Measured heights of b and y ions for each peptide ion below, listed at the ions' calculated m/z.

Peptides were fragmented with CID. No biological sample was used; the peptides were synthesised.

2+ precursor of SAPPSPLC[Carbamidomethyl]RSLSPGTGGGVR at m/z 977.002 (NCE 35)
331.209	1	y3
353.182	1	b4
388.230	1	y4
440.214	1	b5
445.252	1	y5
494.265	1	y11++
527.261	1	b10++
537.267	1	b6
546.299	1	y6
572.315	1	y12++
583.803	1	b11++
603.321	2	y7
627.319	1	b12++
650.351	2	b7
652.330	2	y13++
675.845	1	b13++
700.374	20	y8
704.356	1	b14++
757.399	9	y15++
783.391	4	b16++
787.406	12	y9
840.412	4	b18++
849.441	4	y17++
889.946	100	b19++
897.968	51	y18++
900.490	9	y10
933.486	5	y19++
966.483	5	b9
987.522	13	y11
1053.515	3	b10
1143.623	1	y12
1166.599	5	b11
1253.631	12	b12
1303.654	1	y13
1350.683	1	b13
1407.705	1	b14
1508.753	2	b15
1513.790	1	y15
1600.822	1	y16
1622.796	1	b17
1679.817	1	b18
1778.885	5	b19
1794.928	1	y18

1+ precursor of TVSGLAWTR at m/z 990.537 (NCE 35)
276.167	5	y2
288.155	2	b3
345.177	9	b4
458.261	14	b5
462.246	49	y3
529.298	44	b6
533.283	53	y4
646.367	12	y5
703.389	100	y6
715.377	89	b7
790.421	76	y7
816.425	55	b8
889.489	45	y8

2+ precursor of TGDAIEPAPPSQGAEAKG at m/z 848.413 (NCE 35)
274.103	2	b3
275.171	1	y3
345.140	3	b4
404.214	1	y4
458.225	8	b5
471.238	3	y10++
475.251	1	y5
532.273	3	y6
555.283	3	y12++
587.267	18	b6
619.804	2	y13++
660.331	1	y7
676.346	1	y14++
684.320	1	b7
711.865	2	y15++
747.363	1	y8
755.357	26	b8
769.378	1	y16++
797.889	1	y17++
810.897	1	b17++
852.410	1	b9
941.469	52	y10
949.463	1	b10
1012.506	3	y11
1036.495	2	b11
1109.559	100	y12
1164.553	3	b12
1221.575	2	b13
1238.601	33	y13
1292.612	2	b14
1351.685	2	y14
1421.654	3	b15
1422.722	2	y15
1492.691	3	b16
1537.749	1	y16

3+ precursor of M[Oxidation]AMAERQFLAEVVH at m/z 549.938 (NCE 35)
156.077	6	y1
219.080	15	b2
242.132	4	y4++
255.145	7	y2
334.192	4	y6++
350.120	17	b3
353.654	2	b6++
354.214	8	y3
407.727	12	y7++
417.683	61	b7++
421.157	4	b4
471.756	9	y8++
483.256	33	y4
491.218	28	b8++
549.806	1	y9++
550.200	1	b5
554.293	4	y5
583.278	6	b10++
614.328	22	y10++
647.800	11	b11++
649.846	51	y11++
667.377	26	y6
697.334	12	b12++
715.366	100	y12++
746.868	8	b13++
750.885	23	y13++
814.446	9	y7
834.360	5	b7
942.504	7	y8
981.428	3	b8
1094.512	1	b9
1165.549	1	b10
1393.660	1	b12

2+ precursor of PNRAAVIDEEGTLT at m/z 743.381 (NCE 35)
212.103	1	b2
233.150	4	y2
334.197	1	y3
361.719	1	b7++
368.204	12	b3
391.219	3	y4
419.233	5	b8++
439.241	10	b4
510.278	27	b5
520.261	9	y5
548.275	14	b10++
576.786	14	b11++
609.347	93	b6
627.310	100	b12++
649.304	19	y6
683.852	65	b13++
722.431	95	b7
764.331	11	y7
837.458	74	b8
877.415	19	y8
966.500	30	b9
976.483	7	y9
1047.520	2	y10
1095.543	38	b10
1118.558	2	y11
1152.564	13	b11
1253.612	38	b12
1274.659	3	y12
1366.696	2	b13
1388.702	1	y13

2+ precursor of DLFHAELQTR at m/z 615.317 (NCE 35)
175.119	1	y1
229.118	4	b2
276.167	3	y2
357.166	1	b6++
359.198	1	y6++
376.187	1	b3
404.225	8	y3
413.708	1	b7++
427.728	84	y7++
477.738	1	b8++
501.262	53	y8++
513.246	22	b4
517.309	27	y4
528.261	1	b9++
557.804	20	y9++
584.283	19	b5
646.352	43	y5
713.325	12	b6
717.389	100	y6
826.409	6	b7
854.448	41	y7
954.468	4	b8
1001.516	7	y8
1055.516	1	b9

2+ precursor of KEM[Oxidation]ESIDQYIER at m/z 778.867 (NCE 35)
258.145	2	b2
304.162	6	y2
405.180	2	b3
412.201	1	y6++
417.246	10	y3
425.187	1	b7++
468.743	1	y7++
489.216	1	b8++
512.259	1	y8++
534.223	6	b4
580.309	18	y4
621.255	3	b5
650.298	2	y10++
708.367	100	y5
714.819	8	y11++
734.339	10	b6
823.394	53	y6
849.366	50	b7
936.479	23	y7
977.424	3	b8
1023.511	46	y8
1140.488	5	b9
1152.553	22	y9
1253.572	8	b10
1299.589	20	y10
1382.614	7	b11
1428.631	17	y11

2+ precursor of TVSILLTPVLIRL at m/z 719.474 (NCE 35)
288.155	15	b3
288.203	15	y2
401.239	7	b4
401.287	7	y3
406.274	1	y7++
514.324	12	b5
514.371	12	y4
519.358	2	y9++
575.900	6	y10++
613.440	4	y5
619.416	10	y11++
627.408	12	b6
653.926	51	b12++
710.492	100	y6
728.455	2	b7
811.540	50	y7
825.508	2	b8
924.576	31	b9
924.624	31	y8
1037.661	18	b10
1037.708	18	y9
1150.745	15	b11
1150.792	15	y10
1237.824	5	y11
1306.846	2	b12

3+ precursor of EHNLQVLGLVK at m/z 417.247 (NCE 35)
147.113	12	y1
180.136	1	y3++
191.079	2	b3++
208.647	1	y4++
246.181	21	y2
247.622	7	b4++
265.189	36	y5++
267.109	2	b2
311.651	72	b5++
314.723	21	y6++
359.265	10	y3
361.185	71	b6++
378.753	9	y7++
381.152	10	b3
416.287	1	y4
435.295	3	y8++
446.238	5	b8++
492.316	3	y9++
494.236	16	b4
502.780	7	b9++
529.371	100	y5
552.314	6	b10++
560.846	1	y10++
622.294	28	b5
628.439	81	y6
721.363	29	b6
756.498	1	y7
834.447	1	b7
891.468	1	b8
1004.552	1	b9

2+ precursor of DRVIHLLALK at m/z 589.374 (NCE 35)
260.197	6	y2
272.135	2	b2
279.205	1	y5++
311.177	6	b5++
331.234	9	y3
367.719	16	b6++
371.204	1	b3
404.276	1	y7++
424.261	33	b7++
444.318	8	y4
453.810	1	y8++
459.780	100	b8++
484.288	6	b4
516.322	13	b9++
531.861	87	y9++
557.402	15	y5
621.347	9	b5
694.461	4	y6
734.431	11	b6
807.545	2	y7
847.515	16	b7
906.614	4	y8
918.552	21	b8
1031.636	19	b9
1062.715	1	y9

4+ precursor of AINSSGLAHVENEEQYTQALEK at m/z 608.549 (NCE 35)
185.128	12	b2
195.123	1	y3++
276.155	14	y2
294.671	1	y5++
299.171	6	b3
345.195	10	y6++
386.203	1	b4
389.239	11	y3
426.222	4	b9++
426.727	39	y7++
460.277	23	y4
473.235	17	b5
490.756	28	y8++
530.257	10	b6
540.278	9	b11++
555.277	22	y9++
573.272	64	y14+++
588.335	84	y5
597.299	49	b12++
619.799	3	y10++
634.646	14	y16+++
643.341	4	b7
653.653	17	y17+++
661.820	27	b13++
676.820	17	y11++
682.664	6	y18+++
689.383	87	y6
711.675	8	y19+++
714.378	13	b8
726.342	65	b14++
741.341	7	y12++
787.384	6	y21+++
790.371	100	b15++
790.876	100	y13++
851.437	4	b9
852.446	69	y7
859.405	3	y14++
871.903	17	b16++
922.427	4	b17++
950.505	2	b10
951.466	1	y16++
979.976	2	y17++
980.505	12	y8
986.456	4	b18++
1021.974	7	b19++
1023.492	5	y18++
1078.516	2	b20++
1079.548	3	b11
1109.547	1	y9
1193.591	1	b12
1322.634	1	b13

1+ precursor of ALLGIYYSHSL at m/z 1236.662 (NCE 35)
356.193	3	y3
443.225	5	y4
468.318	2	b5
606.288	13	y5
631.381	5	b6
769.352	26	y6
794.445	8	b7
881.477	9	b8
882.436	4	y7
939.457	20	y8
1018.536	58	b9
1052.541	18	y9
1105.568	100	b10
1165.625	2	y10

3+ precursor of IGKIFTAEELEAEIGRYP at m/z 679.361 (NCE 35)
279.134	4	y2
280.184	1	b5++
299.208	1	b3
303.174	1	y5++
366.226	1	b7++
403.214	1	y7++
412.292	1	b4
430.747	1	b8++
435.235	5	y3
467.735	1	y8++
492.257	24	y4
495.269	1	b9++
524.277	1	y9++
551.811	1	b10++
559.360	2	b5
588.798	1	y10++
605.341	9	y5
616.332	3	b11++
651.851	8	b12++
653.320	2	y11++
660.408	3	b6
716.372	12	b13++
731.445	1	b7
734.383	7	y6
772.914	6	b14++
801.425	4	b15++
805.420	5	y7
860.488	1	b8
869.438	1	y15++
879.475	53	b16++
933.486	1	y16++
934.463	2	y8
961.007	100	b17++
961.997	16	y17++
989.530	1	b9
1047.547	1	y9
1102.614	1	b10
1176.589	1	y10
1231.657	1	b11
1302.694	1	b12
1305.632	1	y11
1431.737	1	b13
1544.821	1	b14

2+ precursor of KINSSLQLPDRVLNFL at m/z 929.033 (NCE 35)
279.170	2	y2
356.229	3	b3
393.213	1	y3
443.261	2	b4
487.277	8	y8++
491.290	1	b9++
506.297	2	y4
530.293	4	b5
548.803	1	b10++
605.366	1	y5
643.377	12	b6
664.390	1	y11++
676.388	8	b12++
732.930	16	b13++
751.422	1	y13++
761.467	33	y6
771.436	13	b7
789.952	38	b14++
808.444	2	y14++
863.486	57	b15++
876.494	4	y7
884.520	39	b8
973.547	100	y8
981.573	1	b9
1086.631	35	y9
1096.600	19	b10
1214.689	23	y10
1252.701	5	b11
1327.773	14	y11
1351.769	7	b12
1414.805	8	y12
1464.853	8	b13
1501.837	9	y13
1578.896	1	b14
1615.880	10	y14
1728.964	3	y15